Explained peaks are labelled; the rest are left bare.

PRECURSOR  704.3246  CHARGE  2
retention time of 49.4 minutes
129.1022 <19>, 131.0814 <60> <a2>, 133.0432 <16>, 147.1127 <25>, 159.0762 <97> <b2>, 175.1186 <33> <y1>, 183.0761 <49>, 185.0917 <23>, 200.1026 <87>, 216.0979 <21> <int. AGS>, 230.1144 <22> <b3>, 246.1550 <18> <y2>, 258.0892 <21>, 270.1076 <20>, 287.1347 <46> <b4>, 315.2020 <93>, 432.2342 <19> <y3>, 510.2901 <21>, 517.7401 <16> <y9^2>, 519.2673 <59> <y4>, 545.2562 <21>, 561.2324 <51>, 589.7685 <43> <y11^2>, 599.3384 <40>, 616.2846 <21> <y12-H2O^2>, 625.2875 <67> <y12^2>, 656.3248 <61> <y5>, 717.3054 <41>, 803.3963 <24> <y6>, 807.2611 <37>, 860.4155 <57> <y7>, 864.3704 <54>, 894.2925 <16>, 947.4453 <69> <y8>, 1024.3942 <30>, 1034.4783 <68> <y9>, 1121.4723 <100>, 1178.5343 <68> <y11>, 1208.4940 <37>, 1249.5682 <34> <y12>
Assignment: SAAGSSSGFHSWAR
Confidence: firm
Formula: C60H86N20O20 | Theoretical neutral mass: 1406.6327 Da | Intensity explained: 53% | Species: Mus musculus | Measured neutral mass: 1406.635 Da
Probably mixed in: AQSPC(+57.02)FGDDDPAK (2+, m/z 704.30): 147.1127 y1, 200.1026 b2, 315.2020 y3, 545.2562 y5, 717.3054 y7, 864.3704 y8, 1208.4940 y11

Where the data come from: Species sampled: Mus musculus. Conditions of this sample: genotype: wild type. Proteins were cut into peptides with trypsin. Spectra were recorded on Q Exactive Plus using HCD fragmentation.